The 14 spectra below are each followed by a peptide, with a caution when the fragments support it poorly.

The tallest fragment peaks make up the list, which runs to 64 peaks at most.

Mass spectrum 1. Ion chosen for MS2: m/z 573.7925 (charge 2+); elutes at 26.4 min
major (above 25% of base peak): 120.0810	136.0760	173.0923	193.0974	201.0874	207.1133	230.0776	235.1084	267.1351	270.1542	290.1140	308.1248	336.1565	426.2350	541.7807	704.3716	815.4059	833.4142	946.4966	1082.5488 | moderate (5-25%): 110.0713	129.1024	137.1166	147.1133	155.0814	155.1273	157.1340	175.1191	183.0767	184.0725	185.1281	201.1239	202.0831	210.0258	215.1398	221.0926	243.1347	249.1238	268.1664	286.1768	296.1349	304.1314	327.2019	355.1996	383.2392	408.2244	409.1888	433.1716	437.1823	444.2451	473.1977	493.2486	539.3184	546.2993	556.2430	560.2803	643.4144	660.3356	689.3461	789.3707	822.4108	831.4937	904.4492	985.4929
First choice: EAIEGTYIDK[Label:13C(6)15N(2)] (confident)
Mods: a heavy SILAC label on K10; Monoisotopic mass: 1145.5696 Da; Precursor error: +0.8 ppm; Matched intensity: 32%; Protein match: Small ribosomal subunit protein uS17 (RPS11, P62280); Precursor neutral mass: 1145.570 Da
Peak assignments: 136.08 = imm Y | 137.12 = y1-H2O | 155.13 = y1 | 173.09 = a2 | 183.08 = b2-H2O | 201.09 = b2 | 270.15 = y2 | 286.18 = a3 | 383.24 = y3 | 546.30 = y4 | 704.37 = y6 | 815.41 = y7-H2O | 833.41 = y7 | 946.50 = y8

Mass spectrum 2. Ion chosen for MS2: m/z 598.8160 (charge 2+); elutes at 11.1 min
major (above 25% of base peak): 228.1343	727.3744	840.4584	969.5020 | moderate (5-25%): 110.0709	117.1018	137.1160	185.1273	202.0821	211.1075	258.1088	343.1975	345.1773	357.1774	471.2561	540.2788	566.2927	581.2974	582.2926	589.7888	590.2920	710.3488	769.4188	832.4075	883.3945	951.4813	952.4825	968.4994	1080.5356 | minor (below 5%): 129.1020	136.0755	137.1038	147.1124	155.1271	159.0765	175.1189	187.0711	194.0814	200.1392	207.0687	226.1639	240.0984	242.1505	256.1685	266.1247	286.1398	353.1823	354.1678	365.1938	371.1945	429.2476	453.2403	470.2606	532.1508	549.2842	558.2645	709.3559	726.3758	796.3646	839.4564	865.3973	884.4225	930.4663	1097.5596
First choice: VQELQQQSAR[Label:13C(6)15N(4)] (confident)
Mods: a heavy SILAC label on R10; Monoisotopic mass: 1195.6185 Da; Precursor error: -0.9 ppm; Matched intensity: 68%; Protein match: Myosin-14 (MYH14, Q7Z406); Precursor neutral mass: 1195.617 Da
Peak assignments: 159.08 = internal SA | 185.13 = y1 | 200.14 = a2 | 211.11 = b2-NH3 | 228.13 = b2 | 240.10 = internal QE-H2O | 242.15 = internal LQ | 258.11 = internal QE | 343.20 = y3 | 353.18 = internal QEL-H2O | 357.18 = b3 | 371.19 = internal QEL | 453.24 = b4-NH3 | 470.26 = b4 | 471.26 = y4 | 540.28 = y9-H2O(2+) | 549.28 = y9(2+) | 581.30 = b5-NH3 | 582.29 = y5-NH3 | 709.36 = b6-NH3 | 710.35 = y6-NH3 | 726.38 = b6 | 727.37 = y6 | 840.46 = y7 | 952.48 = y8-NH3 | 969.50 = y8 | 1080.54 = y9-NH3 | 1097.56 = y9

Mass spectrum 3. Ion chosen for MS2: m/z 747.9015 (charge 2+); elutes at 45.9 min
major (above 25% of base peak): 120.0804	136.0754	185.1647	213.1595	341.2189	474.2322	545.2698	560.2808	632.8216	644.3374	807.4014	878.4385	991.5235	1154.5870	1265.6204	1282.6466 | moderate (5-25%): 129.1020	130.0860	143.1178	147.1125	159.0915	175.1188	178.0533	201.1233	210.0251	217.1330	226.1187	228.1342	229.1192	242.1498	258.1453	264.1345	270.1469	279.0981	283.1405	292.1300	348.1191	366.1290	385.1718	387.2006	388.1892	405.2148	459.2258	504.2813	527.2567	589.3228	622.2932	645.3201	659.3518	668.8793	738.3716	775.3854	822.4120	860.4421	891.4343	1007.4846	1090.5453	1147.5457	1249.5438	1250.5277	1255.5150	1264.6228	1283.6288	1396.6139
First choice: VIQYLAYVASSH[Oxidation]K (likely)
Precursor neutral mass: 1493.788 Da
Peak assignments: 129.10 = y1-H2O | 130.09 = y1-NH3 | 136.08 = imm Y | 147.11 = y1 | 185.16 = a2 | 213.16 = b2 | 242.15 = internal IQ | 258.15 = internal VAS | 264.13 = internal QY-CO | 283.14 = y2-NH3 | 292.13 = internal QY | 341.22 = b3 | 387.20 = y3 | 405.21 = internal IQY | 474.23 = y4 | 504.28 = b4 | 527.26 = y5-H2O | 545.27 = y5 | 632.82 = y11-H2O(2+) | 644.34 = y6 | 807.40 = y7 | 878.44 = y8 | 991.52 = y9 | 1154.59 = y10 | 1265.62 = y11-NH3 | 1282.65 = y11

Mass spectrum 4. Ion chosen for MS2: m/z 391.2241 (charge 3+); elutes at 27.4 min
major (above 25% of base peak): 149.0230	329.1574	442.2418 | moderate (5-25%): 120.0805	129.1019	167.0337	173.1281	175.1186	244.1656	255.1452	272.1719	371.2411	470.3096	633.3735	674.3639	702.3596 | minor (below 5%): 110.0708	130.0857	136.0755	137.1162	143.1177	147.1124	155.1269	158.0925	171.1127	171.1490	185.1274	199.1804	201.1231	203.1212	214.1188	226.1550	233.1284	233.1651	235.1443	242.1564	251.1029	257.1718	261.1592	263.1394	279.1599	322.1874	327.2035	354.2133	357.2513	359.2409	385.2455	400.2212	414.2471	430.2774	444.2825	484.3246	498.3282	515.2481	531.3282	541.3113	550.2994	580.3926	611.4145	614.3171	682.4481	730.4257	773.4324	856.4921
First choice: RGDLP[Oxidation]FVVPR (possible)
Precursor neutral mass: 1170.650 Da
Peak assignments: 120.08 = imm F | 158.09 = y1-NH3 | 175.12 = y1 | 255.15 = y2-NH3 | 272.17 = y2 | 329.16 = b3 | 354.21 = y3-NH3 | 371.24 = y3 | 414.25 = a4 | 442.24 = b4 | 470.31 = y4 | 674.36 = a6 | 702.36 = b6 | 730.43 = y6

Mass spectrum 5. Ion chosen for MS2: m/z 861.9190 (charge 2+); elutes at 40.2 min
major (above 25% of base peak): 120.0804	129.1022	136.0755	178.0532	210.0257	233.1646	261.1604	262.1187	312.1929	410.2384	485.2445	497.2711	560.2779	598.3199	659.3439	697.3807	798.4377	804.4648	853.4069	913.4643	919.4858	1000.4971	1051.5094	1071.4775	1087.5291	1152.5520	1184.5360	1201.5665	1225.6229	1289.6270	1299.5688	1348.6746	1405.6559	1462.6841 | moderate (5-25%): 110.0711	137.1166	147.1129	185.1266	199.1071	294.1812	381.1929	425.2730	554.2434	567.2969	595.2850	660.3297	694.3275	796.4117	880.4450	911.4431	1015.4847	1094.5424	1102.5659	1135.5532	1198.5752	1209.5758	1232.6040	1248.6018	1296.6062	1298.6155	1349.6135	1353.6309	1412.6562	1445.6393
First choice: LFGGFNSSDTVTSPQR[Label:13C(6)15N(4)] (confident)
Mods: a heavy SILAC label on R16; Monoisotopic mass: 1721.8248 Da; Precursor error: -0.8 ppm; Matched intensity: 47%; Protein match: Proto-oncogene tyrosine-protein kinase Src (SRC, P12931); Precursor neutral mass: 1721.823 Da
Peak assignments: 120.08 = imm F | 185.13 = y1 | 233.16 = a2 | 261.16 = b2 | 262.12 = internal FN | 410.24 = y3 | 497.27 = y4 | 598.32 = y5 | 694.33 = y13-H2O(2+) | 798.44 = y7 | 853.41 = parent-NH3(2+) | 913.46 = y8 | 1000.50 = y9 | 1087.53 = y10 | 1184.54 = y11-NH3 | 1201.57 = y11 | 1405.66 = y13 | 1462.68 = y14

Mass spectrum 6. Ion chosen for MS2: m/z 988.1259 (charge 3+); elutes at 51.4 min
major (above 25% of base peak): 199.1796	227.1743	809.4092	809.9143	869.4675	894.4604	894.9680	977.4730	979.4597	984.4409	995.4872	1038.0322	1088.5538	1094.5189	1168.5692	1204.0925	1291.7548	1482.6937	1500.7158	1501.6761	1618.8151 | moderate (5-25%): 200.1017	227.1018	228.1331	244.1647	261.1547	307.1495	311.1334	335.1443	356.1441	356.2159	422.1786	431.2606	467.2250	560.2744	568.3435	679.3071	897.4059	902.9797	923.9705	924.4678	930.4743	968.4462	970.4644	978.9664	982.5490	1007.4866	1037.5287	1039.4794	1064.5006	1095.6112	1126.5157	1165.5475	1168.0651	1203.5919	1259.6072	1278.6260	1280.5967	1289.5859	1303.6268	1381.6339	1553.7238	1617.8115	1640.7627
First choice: QAQVATGGGPGAPPGSQPDYSAAWAEYYR[Label:13C(6)15N(4)] (probable)
Mods: a heavy SILAC label on R29; Monoisotopic mass: 2961.3557 Da; Precursor error: +0.1 ppm; Matched intensity: 23%; Protein match: Far upstream element-binding protein 2 (KHSRP, Q92945); Precursor neutral mass: 2961.356 Da
Peak assignments: 200.10 = b2 | 311.13 = b3-NH3 | 467.23 = internal PPGSQ | 897.41 = y6 | 924.47 = b11 | 968.45 = y7 | 977.47 = b12-H2O | 984.44 = y17(2+) | 995.49 = b12 | 1039.48 = y8 | 1126.52 = y9 | 1289.59 = y10 | 1501.68 = y12

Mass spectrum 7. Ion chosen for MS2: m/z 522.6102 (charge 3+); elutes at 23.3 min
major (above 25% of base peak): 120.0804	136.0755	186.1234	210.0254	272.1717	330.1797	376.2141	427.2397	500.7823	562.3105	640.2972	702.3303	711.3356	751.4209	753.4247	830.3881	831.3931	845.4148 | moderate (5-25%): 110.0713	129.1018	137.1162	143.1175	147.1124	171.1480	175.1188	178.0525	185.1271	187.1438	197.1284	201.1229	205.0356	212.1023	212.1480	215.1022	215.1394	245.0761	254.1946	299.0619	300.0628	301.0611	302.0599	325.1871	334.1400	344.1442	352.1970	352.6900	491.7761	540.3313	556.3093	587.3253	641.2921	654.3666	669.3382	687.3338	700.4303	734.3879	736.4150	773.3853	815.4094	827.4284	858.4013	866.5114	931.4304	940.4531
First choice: TLHSTFQPNISQGK[Label:13C(6)15N(2)] (confident)
Mods: a heavy SILAC label on K14; Monoisotopic mass: 1564.8089 Da; Precursor error: -0.1 ppm; Matched intensity: 28%; Protein match: Myoferlin (MYOF, Q9NZM1); Precursor neutral mass: 1564.809 Da
Peak assignments: 110.07 = imm H | 120.08 = imm F | 137.12 = y1-H2O | 187.14 = a2 | 197.13 = b2-H2O | 212.15 = y2 | 215.14 = b2 | 325.19 = internal PNI | 352.20 = b3 | 376.21 = y7(2+) | 427.24 = y4 | 540.33 = y5 | 654.37 = y6 | 669.34 = b6-H2O | 734.39 = y7-NH3 | 751.42 = y7 | 815.41 = b7

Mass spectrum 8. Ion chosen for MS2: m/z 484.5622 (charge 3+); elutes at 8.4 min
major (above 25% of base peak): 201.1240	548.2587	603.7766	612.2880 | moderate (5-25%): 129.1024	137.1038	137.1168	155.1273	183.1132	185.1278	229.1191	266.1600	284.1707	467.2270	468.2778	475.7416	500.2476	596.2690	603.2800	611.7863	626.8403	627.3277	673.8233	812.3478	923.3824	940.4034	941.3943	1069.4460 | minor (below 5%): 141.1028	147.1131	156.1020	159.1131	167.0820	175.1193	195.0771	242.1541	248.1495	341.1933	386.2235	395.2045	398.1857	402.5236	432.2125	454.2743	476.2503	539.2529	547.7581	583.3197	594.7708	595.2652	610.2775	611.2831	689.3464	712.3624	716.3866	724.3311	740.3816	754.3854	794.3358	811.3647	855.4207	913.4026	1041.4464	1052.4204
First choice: DLQGR[Label:13C(6)15N(4)]DEQSEEK[Label:13C(6)15N(2)] (likely)
Precursor neutral mass: 1450.665 Da
Peak assignments: 137.12 = y1-H2O | 155.13 = y1 | 201.12 = a2 | 229.12 = b2 | 266.16 = y2-H2O | 284.17 = y2 | 395.20 = y3-H2O | 467.23 = internal QGR[Label:13C(6)15N(4)]D | 500.25 = y4 | 539.25 = y9-H2O(2+) | 548.26 = y9(2+) | 603.28 = y10-H2O(2+) | 603.78 = y10-NH3(2+) | 611.28 = y5-NH3 | 612.29 = y10(2+)

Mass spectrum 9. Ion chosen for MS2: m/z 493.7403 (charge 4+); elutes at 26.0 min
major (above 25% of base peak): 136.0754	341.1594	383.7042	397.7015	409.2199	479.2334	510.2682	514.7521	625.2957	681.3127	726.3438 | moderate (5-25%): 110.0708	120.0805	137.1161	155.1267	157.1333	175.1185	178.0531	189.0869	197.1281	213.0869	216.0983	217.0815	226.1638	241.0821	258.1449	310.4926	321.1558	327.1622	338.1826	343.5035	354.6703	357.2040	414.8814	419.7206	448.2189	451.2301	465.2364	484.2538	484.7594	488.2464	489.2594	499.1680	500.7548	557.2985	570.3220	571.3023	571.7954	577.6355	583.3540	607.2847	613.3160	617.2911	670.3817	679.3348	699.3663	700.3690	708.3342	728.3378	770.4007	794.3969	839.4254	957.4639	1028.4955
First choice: [Carbamidomethyl]-HEMPPHIYAITDTAYR (unlikely)
Precursor neutral mass: 1970.932 Da
Peak assignments: 110.07 = imm H | 136.08 = imm Y | 175.12 = y1 | 321.16 = y2-NH3 | 338.18 = y2 | 354.67 = y6-H2O(2+) | 409.22 = y3 | 510.27 = y4 | 607.28 = y5-H2O | 625.30 = y5 | 708.33 = y6-H2O | 726.34 = y6 | 839.43 = y7

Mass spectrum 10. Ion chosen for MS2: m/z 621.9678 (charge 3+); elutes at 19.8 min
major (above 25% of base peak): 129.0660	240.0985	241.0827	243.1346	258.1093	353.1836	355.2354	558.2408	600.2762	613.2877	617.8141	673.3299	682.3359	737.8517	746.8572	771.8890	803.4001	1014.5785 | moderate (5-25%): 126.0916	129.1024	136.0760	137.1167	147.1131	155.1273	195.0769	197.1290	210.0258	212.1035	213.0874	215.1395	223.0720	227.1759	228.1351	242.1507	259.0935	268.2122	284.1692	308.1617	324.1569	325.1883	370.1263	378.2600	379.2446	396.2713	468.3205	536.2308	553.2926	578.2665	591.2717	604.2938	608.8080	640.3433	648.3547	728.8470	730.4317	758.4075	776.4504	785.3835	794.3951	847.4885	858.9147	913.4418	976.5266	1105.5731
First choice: QKNEEEEQEAKMELK as its M+1 isotope (possible)
Precursor neutral mass: 1862.882 Da (M+1 peak)
Peak assignments: 147.11 = y1 | 553.29 = y9(2+) | 608.81 = y10-H2O(2+) | 617.81 = y10(2+) | 673.33 = y11-H2O(2+) | 682.34 = y11(2+) | 737.85 = y12-H2O(2+) | 746.86 = y12(2+) | 858.91 = y14-H2O(2+) | 976.53 = y8 | 1105.57 = y9

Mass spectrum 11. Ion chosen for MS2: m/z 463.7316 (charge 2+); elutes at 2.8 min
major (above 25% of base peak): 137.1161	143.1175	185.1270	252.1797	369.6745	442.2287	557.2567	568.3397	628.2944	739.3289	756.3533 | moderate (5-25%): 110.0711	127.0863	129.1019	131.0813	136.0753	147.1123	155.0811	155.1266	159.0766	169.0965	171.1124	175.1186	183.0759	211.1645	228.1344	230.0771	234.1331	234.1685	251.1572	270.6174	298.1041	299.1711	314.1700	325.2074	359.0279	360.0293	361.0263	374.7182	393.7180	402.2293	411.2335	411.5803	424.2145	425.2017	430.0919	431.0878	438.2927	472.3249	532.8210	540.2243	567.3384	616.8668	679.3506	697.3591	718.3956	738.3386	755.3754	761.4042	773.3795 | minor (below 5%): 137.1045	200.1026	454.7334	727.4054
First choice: AVQADQER[Label:13C(6)15N(4)] (confident)
Mods: a heavy SILAC label on R8; Monoisotopic mass: 925.4493 Da; Precursor error: -0.7 ppm; Matched intensity: 49%; Protein match: Leucine-rich repeat-containing protein 59 (LRRC59, Q96AG4); Precursor neutral mass: 925.449 Da
Peak assignments: 143.12 = a2 | 171.11 = b2 | 185.13 = y1 | 200.10 = internal QA | 228.13 = internal VQ | 270.62 = y4-NH3(2+) | 299.17 = b3 | 314.17 = y2 | 369.67 = y6-H2O(2+) | 424.21 = y3-H2O | 425.20 = y3-NH3 | 442.23 = y3 | 540.22 = y4-NH3 | 557.26 = y4 | 628.29 = y5 | 738.34 = y6-H2O | 739.33 = y6-NH3 | 756.35 = y6

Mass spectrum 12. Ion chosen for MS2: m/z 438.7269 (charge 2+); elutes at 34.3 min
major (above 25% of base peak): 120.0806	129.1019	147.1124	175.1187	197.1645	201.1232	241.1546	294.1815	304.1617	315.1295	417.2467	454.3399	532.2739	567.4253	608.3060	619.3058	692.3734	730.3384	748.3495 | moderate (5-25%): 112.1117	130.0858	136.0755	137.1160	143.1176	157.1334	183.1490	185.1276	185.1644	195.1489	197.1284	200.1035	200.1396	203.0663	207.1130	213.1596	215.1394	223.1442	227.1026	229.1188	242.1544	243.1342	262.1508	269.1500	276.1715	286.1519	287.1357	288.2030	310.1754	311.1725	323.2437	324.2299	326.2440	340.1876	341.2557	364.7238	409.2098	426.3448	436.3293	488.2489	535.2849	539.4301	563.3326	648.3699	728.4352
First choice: [Delta:H(2)C(2)]-EIAQDFK (probable)
Mods: an acetaldehyde adduct on the N-terminus; Monoisotopic mass: 875.4389 Da; Precursor error: +0.4 ppm; Matched intensity: 31%; Precursor neutral mass: 875.439 Da
Peak assignments: 120.08 = imm F | 129.10 = y1-H2O | 130.09 = y1-NH3 | 147.11 = y1 | 241.15 = a2 | 269.15 = b2 | 276.17 = y2-H2O | 294.18 = y2 | 315.13 = internal AQD | 340.19 = b3 | 409.21 = y3 | 608.31 = y5 | 730.34 = b6

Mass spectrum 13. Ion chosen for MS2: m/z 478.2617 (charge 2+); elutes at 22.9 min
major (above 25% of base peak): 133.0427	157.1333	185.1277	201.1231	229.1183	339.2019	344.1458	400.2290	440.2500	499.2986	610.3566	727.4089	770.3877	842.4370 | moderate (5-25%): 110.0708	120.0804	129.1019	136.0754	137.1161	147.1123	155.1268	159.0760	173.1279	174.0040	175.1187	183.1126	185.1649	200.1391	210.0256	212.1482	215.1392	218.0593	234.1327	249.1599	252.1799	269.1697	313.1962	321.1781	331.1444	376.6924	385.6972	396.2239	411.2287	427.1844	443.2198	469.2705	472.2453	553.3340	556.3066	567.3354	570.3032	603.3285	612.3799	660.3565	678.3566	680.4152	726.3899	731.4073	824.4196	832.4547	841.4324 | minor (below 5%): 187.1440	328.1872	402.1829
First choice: LDDLVSTGK[Label:13C(6)15N(2)] (confident)
Mods: a heavy SILAC label on K9; Monoisotopic mass: 954.5113 Da; Precursor error: -2.6 ppm; Matched intensity: 36%; Protein match: ATP-dependent RNA helicase DDX1 (DDX1, Q92499); Precursor neutral mass: 954.509 Da
Peak assignments: 137.12 = y1-H2O | 155.13 = y1 | 201.12 = a2 | 212.15 = y2 | 229.12 = b2 | 313.20 = y3 | 328.19 = internal DLV | 344.15 = b3 | 400.23 = y4 | 499.30 = y5 | 612.38 = y6 | 727.41 = y7 | 824.42 = y8-H2O | 842.44 = y8

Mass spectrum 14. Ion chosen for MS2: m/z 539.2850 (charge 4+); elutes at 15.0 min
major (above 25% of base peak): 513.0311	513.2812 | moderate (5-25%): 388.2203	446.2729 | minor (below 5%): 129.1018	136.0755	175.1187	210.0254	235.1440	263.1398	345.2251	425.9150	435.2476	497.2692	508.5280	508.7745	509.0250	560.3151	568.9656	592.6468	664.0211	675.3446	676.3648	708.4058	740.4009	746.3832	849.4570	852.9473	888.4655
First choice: [Carbamidomethyl]-RRQEQIQAMPLADSQAVR (unlikely); or RRQEQIQAM[Carbamidomethyl]PLADSQAVR (unlikely)
These differ only in where the modification sits.
Precursor neutral mass: 2153.111 Da
Peak assignments under the best match: 175.12 = y1 | 345.23 = y3 | 560.32 = y5 | 675.34 = y6 | 740.40 = b12(2+) | 746.38 = y7

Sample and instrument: The sample material stems from Homo sapiens. The study asks how the stress granule nucleator G3BP1 partitions mRNAs and proteins under arsenite-induced oxidative stress in prostate cancer PC-3 cells. For proteomics, APEX proximity labelling compared heavy SILAC cells expressing APEX-G3BP1 with light SILAC cells expressing empty APEX vector, with or without arsenite. Biotinylated proteins were pulled down with streptavidin and the light and heavy samples were mixed per run. Sample conditions: strain: PC-3; material: cells; extract: streptavidin pull-down of APEX-biotinylated proteins; silac mix: light empty-vector APEX control and heavy APEX-G3BP1. Digestion of the proteins employed trypsin. The measurements used Orbitrap Fusion Lumos as the mass spectrometer and HCD for fragmentation.